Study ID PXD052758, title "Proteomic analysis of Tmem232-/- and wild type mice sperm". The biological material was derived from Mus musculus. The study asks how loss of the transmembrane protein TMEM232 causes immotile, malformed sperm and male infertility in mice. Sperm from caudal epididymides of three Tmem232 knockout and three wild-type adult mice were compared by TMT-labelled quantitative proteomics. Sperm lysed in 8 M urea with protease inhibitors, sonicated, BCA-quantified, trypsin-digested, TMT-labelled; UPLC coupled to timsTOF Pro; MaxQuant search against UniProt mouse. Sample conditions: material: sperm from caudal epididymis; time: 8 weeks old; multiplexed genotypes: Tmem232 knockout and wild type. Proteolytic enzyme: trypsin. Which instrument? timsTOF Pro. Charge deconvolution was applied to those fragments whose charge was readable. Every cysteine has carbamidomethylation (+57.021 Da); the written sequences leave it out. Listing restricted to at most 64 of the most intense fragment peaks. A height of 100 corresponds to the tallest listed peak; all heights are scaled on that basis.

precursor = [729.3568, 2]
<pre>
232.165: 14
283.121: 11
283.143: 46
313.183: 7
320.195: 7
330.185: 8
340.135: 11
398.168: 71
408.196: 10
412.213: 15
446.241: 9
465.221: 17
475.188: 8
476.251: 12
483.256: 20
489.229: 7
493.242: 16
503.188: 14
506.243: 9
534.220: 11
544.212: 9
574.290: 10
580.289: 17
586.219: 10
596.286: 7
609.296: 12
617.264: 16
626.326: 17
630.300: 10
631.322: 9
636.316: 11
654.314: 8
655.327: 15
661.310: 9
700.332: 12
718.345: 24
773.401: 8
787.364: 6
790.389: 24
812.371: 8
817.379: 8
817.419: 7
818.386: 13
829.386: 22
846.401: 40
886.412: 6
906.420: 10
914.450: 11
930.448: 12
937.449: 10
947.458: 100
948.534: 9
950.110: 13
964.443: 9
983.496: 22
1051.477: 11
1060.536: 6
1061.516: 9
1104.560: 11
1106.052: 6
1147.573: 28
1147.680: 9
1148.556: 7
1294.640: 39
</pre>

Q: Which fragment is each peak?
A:
y5	631.32
y6 +S	718.35
y7 +Q	846.40
y8 +T	947.46
y9 +I	1060.54
y10 +S	1147.57
y10 2+	574.29
y11 +F	1294.64
b3 +YFS	398.17
b8	964.44
y3-H2O	313.18
y4-H2O	476.25
y6-H2O	700.33
y7-NH3	829.39
y8-NH3	930.45
y8-H2O 2+	465.22
b4-H2O	493.24
a2	283.14

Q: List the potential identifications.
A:
1) YFSITQSHYSPK - 99%

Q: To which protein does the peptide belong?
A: Anthrax toxin receptor-like (Antxrl, Q8BVM2), residues 551 to 562.